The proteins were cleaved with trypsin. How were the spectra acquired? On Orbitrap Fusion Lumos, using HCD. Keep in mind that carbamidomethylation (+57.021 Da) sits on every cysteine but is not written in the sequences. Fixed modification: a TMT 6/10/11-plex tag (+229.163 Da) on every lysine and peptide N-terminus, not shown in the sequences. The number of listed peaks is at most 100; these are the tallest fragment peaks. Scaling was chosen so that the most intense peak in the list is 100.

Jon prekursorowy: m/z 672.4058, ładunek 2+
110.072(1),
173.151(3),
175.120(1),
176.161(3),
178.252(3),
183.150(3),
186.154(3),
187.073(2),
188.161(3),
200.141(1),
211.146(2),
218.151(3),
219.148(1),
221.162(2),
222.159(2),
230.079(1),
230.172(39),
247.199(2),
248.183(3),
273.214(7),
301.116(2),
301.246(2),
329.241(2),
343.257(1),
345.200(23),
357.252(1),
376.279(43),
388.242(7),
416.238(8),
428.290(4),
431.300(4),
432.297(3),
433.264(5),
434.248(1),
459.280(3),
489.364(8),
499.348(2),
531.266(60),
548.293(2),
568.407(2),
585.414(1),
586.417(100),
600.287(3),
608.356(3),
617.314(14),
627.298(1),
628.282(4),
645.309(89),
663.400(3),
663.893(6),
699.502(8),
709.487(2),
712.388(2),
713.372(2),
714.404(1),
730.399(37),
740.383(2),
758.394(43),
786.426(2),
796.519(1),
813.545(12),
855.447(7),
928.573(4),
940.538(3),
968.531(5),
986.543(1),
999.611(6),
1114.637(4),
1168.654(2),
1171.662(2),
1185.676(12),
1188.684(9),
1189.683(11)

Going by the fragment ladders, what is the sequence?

The precursor is at m/z 672.4058, its charge is 2+, and its neutral mass is 1342.797 Da.

y series, read from the C-terminus, starting from water plus a proton (19.018):
y1 376.279: +357.261 = K(+229.16)
y2 489.364: +113.085 = L/I
y3 586.417: +97.053 = P
y4 699.502: +113.085 = L/I
y5 813.545: +114.043 = N
y6 928.573: +115.028 = D
y7 999.611: +71.038 = A
Going from the last y ion to the whole peptide (MH+): 344.19 = D with the terminal +229.16

Take a proton (1.007) as the start and read the b series from the N-terminus:
b1 345.200: +344.193 = D with the terminal +229.16
b2 416.238: +71.038 = A
b3 531.266: +115.028 = D
b4 645.309: +114.043 = N
b5 758.394: +113.085 = L/I
b6 855.447: +97.053 = P
b7 968.531: +113.084 = L/I
How far from the last b ion to MH+ minus water? 357.26 = K(+229.16)

The peptide DADNIPIK is the match, with a theoretical mass of 1342.786 Da. These steps cannot tell L from I.

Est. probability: 99%
Ion assignments:
- y1 +K, 376.279
- y2 +I, 489.364
- y3 +P, 586.417
- y4 +I, 699.502
- y5 +N, 813.545
- y6 +D, 928.573
- y7 +A, 999.611
- b1 +D, 345.200
- b2 +A, 416.238
- b3 +D, 531.266
- b4 +N, 645.309
- b5 +I, 758.394
- b6 +P, 855.447
- b7 +I, 968.531
- y3-H2O, 568.407
- y5-NH3, 796.519
- b4-H2O, 627.298
- b4-NH3, 628.282
- b5-H2O, 740.383
- a2, 388.242
- a4, 617.314
- a5, 730.399
- a7, 940.538
- prec-H2O++, 663.400
- prec-NH3++, 663.893
- internal IP-CO, 183.150
- internal AD, 187.073
- internal IP, 211.146
- internal DN, 230.079
- internal ADN, 301.116
- cleaved tag, 230.172